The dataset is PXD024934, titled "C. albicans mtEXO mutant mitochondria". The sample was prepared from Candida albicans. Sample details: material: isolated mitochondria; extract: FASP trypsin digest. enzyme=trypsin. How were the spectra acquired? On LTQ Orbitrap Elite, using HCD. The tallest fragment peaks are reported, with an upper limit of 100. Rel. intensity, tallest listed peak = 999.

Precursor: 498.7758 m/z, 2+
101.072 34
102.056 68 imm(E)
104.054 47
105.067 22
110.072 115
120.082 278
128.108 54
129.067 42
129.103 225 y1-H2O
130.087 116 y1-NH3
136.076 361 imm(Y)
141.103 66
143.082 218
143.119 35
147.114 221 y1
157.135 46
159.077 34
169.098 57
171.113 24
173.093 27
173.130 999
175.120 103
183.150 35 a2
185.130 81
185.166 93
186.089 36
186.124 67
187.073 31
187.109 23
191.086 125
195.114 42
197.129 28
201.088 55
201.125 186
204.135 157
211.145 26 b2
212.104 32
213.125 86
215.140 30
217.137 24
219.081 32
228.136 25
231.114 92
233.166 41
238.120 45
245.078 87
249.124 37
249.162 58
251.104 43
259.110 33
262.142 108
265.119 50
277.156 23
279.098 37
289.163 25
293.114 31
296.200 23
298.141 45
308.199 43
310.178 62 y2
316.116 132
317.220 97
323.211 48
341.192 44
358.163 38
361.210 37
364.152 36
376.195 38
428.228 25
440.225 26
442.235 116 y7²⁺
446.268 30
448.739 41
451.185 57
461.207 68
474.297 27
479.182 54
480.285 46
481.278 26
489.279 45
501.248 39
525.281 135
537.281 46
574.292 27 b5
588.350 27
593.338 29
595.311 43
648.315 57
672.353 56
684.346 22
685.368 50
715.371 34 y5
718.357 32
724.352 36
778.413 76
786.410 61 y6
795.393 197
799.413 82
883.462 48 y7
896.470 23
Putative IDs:
* LPAEYIYK (confidence 90%)
Modifications: none
Intensity explained: 19%
Backbone bonds with an ion: 6 of 7
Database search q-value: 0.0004
Source protein: Mitochondrial aspartate-glutamate transporter AGC1 (AGC1, Q5AL11)
Residues: 694-701
Looks chimeric with: SIAEDYLGK [z=2] - b2 at 201.125, y2 at 204.135, y3 at 317.220, y4 at 480.285, y5 at 595.311, y6 at 724.352, y7 at 795.393